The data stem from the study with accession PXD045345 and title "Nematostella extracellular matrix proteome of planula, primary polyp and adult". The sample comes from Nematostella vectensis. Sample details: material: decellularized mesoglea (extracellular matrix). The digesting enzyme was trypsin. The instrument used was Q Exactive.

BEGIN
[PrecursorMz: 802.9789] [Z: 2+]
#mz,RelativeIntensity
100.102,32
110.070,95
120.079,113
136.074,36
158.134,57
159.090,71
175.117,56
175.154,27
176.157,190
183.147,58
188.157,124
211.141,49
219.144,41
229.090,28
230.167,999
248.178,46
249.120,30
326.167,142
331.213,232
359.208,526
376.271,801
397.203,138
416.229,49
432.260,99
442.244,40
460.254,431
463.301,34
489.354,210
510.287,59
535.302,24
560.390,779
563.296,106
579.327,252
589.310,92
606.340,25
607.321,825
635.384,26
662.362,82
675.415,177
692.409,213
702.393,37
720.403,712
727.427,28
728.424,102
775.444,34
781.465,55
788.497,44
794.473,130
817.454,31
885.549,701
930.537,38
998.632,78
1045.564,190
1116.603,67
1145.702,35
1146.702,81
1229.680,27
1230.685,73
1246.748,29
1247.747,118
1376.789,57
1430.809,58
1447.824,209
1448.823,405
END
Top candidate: [+229.1629]-ETFLPLDAIK[+229.1629] [near certain]
PTMs: a TMT 6/10/11-plex tag on the N-terminus and a TMT 6/10/11-plex tag on K10; Chemical formula: C70[13C]8H127N13[15N]2O20; Calculated monoisotopic mass: 1603.9591 Da; Mass error: -9.9 ppm; Intensity explained: 77%; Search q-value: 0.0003; Measured neutral mass: 1603.943 Da
Fragment assignments: {"y1 +K[+229.1629]": 376.271, "y2 +I": 489.354, "y3 +A": 560.390, "y4 +D": 675.415, "y5 +L": 788.497, "y6 +P": 885.549, "y7 +L": 998.632, "y8 +F": 1145.702, "y9 +T": 1246.748, "b1 +[+229.1629]-E": 359.208, "b2 +T": 460.254, "b3 +F": 607.321, "b4 +L": 720.403, "b5 +P": 817.454, "b6 +L": 930.537, "b7 +D": 1045.564, "b8 +A": 1116.603, "b9 +I": 1229.680, "b2-H2O": 442.244, "b3-H2O": 589.310, "b4-H2O": 702.393, "a1": 331.213, "a2": 432.260, "a3": 579.327, "a4": 692.409, "internal-LP-CO": 183.147, "internal-LP": 211.141, "internal-TF": 249.120, "internal-PLD": 326.167, "internal-PLDA": 397.203, "internal-PLDAI": 510.287, "imm(F)": 120.079, "whole tag": 230.167}